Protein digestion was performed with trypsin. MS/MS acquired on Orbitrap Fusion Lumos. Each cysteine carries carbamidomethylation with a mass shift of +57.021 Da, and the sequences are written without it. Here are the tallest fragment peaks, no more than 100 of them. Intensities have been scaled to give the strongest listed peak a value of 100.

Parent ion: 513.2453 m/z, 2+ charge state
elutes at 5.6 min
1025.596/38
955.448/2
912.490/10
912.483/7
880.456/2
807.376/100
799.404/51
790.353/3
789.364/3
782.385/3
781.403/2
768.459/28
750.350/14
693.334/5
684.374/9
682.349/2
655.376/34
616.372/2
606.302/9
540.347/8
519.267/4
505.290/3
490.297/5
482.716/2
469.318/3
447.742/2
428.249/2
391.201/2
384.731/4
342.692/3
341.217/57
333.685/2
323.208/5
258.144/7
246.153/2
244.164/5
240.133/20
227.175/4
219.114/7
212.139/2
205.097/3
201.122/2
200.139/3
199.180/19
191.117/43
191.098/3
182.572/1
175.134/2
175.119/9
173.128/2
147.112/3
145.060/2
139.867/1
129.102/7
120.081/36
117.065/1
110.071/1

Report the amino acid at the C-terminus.
Residue: arginine (R).

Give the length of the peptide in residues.
Length: 10 residues.

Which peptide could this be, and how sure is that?
1. AFGGSSCLAR [0.99]

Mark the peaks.
120.081 [immonium F]; 175.119 [y1]; 191.117 [a2]; 219.114 [b2]; 246.153 [y2]; 519.267 [y4]; 606.302 [y5]; 693.334 [y6]; 750.350 [y7]; 789.364 [y8-H2O]; 790.353 [y8-NH3]; 807.376 [y8]

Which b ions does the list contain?
b2.

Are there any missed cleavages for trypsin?
None present.